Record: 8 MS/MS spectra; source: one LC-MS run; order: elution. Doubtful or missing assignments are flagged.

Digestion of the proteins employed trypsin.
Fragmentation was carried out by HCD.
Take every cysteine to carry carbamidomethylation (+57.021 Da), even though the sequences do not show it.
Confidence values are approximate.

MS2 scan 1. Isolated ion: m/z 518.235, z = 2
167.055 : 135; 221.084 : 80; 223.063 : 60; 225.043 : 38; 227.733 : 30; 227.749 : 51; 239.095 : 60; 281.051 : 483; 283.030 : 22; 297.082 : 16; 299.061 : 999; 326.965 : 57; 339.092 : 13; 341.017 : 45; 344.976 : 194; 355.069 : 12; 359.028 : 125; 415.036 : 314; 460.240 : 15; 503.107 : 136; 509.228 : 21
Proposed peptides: not identified

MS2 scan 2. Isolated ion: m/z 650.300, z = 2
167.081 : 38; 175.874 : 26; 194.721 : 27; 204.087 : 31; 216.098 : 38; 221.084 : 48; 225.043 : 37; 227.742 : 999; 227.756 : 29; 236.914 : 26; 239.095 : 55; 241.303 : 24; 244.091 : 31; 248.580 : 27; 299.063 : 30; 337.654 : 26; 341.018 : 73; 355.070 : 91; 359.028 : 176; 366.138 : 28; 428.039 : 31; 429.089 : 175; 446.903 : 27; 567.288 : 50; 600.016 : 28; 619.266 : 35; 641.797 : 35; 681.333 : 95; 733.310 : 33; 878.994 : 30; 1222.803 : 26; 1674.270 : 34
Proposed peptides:
1. NPQNINPSSSQN (0.60)
Ion assignments:
244.09: y2-NH3
567.29: b5
619.27: y6
641.80: p-NH3++
681.33: b6
733.31: y7

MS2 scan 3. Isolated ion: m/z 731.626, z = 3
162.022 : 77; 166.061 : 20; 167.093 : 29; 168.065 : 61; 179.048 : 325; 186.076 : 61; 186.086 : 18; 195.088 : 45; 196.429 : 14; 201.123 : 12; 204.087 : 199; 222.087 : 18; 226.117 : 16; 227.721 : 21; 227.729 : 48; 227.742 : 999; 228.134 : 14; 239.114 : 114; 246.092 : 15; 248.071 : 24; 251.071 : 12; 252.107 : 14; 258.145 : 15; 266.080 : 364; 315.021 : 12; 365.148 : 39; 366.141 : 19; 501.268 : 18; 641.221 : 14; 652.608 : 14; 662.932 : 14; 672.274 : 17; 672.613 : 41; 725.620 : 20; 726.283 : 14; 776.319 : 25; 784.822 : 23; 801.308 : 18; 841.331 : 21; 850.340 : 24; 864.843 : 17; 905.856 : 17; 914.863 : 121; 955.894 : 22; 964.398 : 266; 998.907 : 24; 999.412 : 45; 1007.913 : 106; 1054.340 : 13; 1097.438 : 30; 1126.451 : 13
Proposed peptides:
1. THSDSSEGMGQVNHTMEVSC (0.90)
Ion assignments:
179.05: y1
186.09: int(GQ)
228.13: int(QV)
239.11: b2
246.09: int(GMG)
248.07: y2-H2O
252.11: int(NH)
266.08: y2
365.15: y3
725.62: p-H2O+++
726.28: y6
784.82: b15++
841.33: b16-H2O++
850.34: b16++
905.86: b17-H2O++
914.86: b17++
964.40: b18++
998.91: b19-H2O++
999.41: b19-H2O++ M+1
1007.91: b19++

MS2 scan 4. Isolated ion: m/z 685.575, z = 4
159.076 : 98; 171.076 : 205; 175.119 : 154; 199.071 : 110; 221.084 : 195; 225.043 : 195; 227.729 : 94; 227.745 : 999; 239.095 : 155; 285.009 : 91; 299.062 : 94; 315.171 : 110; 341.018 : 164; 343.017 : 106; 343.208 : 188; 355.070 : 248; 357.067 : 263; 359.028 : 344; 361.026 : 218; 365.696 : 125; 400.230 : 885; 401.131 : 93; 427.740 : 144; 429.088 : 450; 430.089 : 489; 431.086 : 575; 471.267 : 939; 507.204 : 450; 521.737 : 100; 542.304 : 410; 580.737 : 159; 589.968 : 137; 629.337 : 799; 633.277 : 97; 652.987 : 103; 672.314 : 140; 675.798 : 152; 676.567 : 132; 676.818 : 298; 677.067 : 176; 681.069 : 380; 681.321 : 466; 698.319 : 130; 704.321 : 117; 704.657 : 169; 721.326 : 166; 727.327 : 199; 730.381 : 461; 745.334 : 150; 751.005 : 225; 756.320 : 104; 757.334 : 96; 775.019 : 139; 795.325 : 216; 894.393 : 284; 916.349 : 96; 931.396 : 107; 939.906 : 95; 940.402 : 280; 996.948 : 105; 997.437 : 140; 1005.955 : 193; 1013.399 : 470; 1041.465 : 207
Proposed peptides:
1. QSSDSELMAQQHHATSTGLTSAAGPAR (0.90)
Ion assignments:
175.12: y1
199.07: b2-NH3
315.17: y7++
343.21: y3
365.70: y8++
400.23: y4
401.13: b4-NH3
471.27: y5
542.30: y6
629.34: y7
681.07: p-H2O++++
681.32: p-NH3++++
704.32: b20+++
704.66: b20+++ M+1
730.38: y8
939.91: b18-H2O++
940.40: b18-NH3++

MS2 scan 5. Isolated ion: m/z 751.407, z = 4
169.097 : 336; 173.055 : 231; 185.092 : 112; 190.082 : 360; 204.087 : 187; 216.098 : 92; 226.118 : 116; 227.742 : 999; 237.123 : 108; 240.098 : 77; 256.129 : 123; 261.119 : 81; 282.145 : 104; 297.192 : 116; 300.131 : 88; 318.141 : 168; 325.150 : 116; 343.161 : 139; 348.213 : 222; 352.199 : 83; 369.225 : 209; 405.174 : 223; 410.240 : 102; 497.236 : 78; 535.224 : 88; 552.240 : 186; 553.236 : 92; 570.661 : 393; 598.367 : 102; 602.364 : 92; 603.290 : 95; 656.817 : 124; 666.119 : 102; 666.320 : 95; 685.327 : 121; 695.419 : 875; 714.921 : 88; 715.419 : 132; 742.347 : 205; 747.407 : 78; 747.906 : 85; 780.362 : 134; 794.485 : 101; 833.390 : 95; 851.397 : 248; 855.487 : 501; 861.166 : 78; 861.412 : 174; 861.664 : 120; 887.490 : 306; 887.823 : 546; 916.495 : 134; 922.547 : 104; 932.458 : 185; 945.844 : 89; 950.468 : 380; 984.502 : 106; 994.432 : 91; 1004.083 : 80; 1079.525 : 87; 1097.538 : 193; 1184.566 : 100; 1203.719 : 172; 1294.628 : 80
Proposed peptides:
1. PASSPPSQSASPAKPPSPGAPALQVPTKPPR (0.90)
Ion assignments:
169.10: b2
226.12: int(PGA)
256.13: b3
282.15: int(SPP)
297.19: int(PAK)
325.15: b4-H2O
343.16: b4
348.21: y6++
352.20: y3-NH3
369.23: y3
410.24: int(KPPS)
497.24: int(PPSQS)
570.66: y17+++
598.37: y5
602.36: y11++
695.42: y6
714.92: y14++
715.42: y14++ M+1
794.49: y7
855.49: y17++
887.49: y27+++
887.82: y27+++ M+1
916.50: y28+++
922.55: y8
984.50: b22++
1203.72: y11

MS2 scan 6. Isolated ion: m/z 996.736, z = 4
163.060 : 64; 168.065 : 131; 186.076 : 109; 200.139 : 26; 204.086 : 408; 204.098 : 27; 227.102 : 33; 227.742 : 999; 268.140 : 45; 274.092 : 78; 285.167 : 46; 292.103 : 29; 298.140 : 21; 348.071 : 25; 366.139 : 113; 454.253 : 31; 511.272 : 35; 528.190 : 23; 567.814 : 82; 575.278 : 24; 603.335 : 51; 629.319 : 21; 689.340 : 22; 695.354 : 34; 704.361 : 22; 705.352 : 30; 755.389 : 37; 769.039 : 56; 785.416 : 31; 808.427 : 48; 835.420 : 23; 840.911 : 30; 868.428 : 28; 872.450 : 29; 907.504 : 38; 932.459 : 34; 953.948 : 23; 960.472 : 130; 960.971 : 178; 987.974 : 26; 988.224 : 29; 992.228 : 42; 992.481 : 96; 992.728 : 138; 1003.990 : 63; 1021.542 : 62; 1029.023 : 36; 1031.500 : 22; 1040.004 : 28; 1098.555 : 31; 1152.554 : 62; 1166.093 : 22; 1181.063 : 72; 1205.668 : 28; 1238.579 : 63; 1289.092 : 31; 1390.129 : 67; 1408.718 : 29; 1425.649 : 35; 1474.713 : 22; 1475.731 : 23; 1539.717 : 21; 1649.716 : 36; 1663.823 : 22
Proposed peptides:
1. QRPPESLVNLASDTN[+0.9840]GPEASPSPCRPQPQSPLGNQEK (0.98)
Ion assignments:
268.14: b2-NH3
285.17: b2
298.14: int(PEA)
454.25: b8++
511.27: b9++
567.81: b10++
575.28: y5
603.34: b11++
695.35: b6
704.36: b13++
785.42: y7
808.43: b7
840.91: b16++
868.43: y15++
872.45: y8
907.50: b8
960.47: y17++
960.97: y17++ M+1
992.23: p-H2O++++
992.48: p-NH3++++
992.73: p-NH3++++ M+1
1003.99: y18++
1021.54: b9
1152.55: y21++
1181.06: y22++
1205.67: b11
1238.58: y23++
1289.09: y24++
1390.13: y26++
1425.65: y27++

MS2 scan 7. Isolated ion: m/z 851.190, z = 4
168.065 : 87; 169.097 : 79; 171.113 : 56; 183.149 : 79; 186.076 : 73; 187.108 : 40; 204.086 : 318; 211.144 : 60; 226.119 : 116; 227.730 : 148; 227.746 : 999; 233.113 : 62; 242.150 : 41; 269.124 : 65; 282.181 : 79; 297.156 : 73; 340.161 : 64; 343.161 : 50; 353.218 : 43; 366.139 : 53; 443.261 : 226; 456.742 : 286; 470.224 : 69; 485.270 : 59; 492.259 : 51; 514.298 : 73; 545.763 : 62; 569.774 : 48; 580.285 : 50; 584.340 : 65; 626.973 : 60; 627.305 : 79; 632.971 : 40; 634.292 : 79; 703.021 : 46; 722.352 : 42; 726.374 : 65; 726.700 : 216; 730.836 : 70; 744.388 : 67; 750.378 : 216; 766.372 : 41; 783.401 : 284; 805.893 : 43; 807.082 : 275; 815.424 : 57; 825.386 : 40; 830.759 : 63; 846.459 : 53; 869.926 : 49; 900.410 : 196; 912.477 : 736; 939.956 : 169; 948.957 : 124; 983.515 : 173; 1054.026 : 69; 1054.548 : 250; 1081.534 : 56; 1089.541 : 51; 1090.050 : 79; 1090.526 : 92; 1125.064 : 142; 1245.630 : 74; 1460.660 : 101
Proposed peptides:
1. VPATSKPS[+79.9663]PTPTPTPAGAASPLAAVAAPATEAPQAK (0.50)
2. VPATSKPSPT[+79.9663]PTPTPAGAASPLAAVAAPATEAPQAK (0.15)
3. VPATSKPSPTPT[+79.9663]PTPAGAASPLAAVAAPATEAPQAK (0.10)
4. VPATSKPSPTPTPT[+79.9663]PAGAASPLAAVAAPATEAPQAK (0.05)
The peaks do not settle the modification site.
Ion assignments (first sequence):
226.12: int(PAG)
242.15: int(AAV)
282.18: int(PLA)
297.16: int(APQ)
353.22: int(PLAA)
443.26: y4
456.74: y9++
470.22: int(PATEA)
485.27: int(PATSK)
492.26: y10++
514.30: y5
584.34: b6
726.37: y7-H2O
744.39: y7
805.89: b16++
815.42: y8
869.93: b18++
912.48: y9
939.96: b20-H2O++
948.96: b20++
983.52: y10
1054.03: b22++
1054.55: y11
1089.54: b23++
1090.05: b23++ M+1
1125.06: b24++
1245.63: b27++

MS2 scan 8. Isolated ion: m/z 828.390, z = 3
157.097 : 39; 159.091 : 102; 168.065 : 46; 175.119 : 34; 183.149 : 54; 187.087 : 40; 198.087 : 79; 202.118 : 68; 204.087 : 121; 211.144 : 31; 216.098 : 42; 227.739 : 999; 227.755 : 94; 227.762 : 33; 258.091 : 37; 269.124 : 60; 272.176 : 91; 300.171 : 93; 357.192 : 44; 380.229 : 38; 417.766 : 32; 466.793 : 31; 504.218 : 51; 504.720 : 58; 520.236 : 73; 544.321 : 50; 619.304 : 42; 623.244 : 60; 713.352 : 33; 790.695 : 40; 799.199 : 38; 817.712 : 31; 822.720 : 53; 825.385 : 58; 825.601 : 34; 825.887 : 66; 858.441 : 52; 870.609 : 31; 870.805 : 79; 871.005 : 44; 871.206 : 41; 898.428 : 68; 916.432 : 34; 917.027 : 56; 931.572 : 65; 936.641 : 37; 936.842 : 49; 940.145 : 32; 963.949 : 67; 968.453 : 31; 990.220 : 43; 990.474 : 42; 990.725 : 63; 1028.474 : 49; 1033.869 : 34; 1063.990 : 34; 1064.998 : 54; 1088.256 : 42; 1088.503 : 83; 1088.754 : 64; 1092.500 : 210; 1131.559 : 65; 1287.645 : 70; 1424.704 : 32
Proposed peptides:
1. LWGAEMGANEHGVCIANEAINAR (0.99)
Ion assignments:
159.09: Imm-W
175.12: y1
272.18: a2
300.17: b2
357.19: b3
544.32: y5
790.70: y22+++
822.72: p-NH3+++
825.89: y15-NH3++
858.44: y8
898.43: y17++
963.95: y18++
1028.47: y19++
1063.99: y20++
1092.50: y21++
1131.56: y10
1287.65: y12
1424.70: y13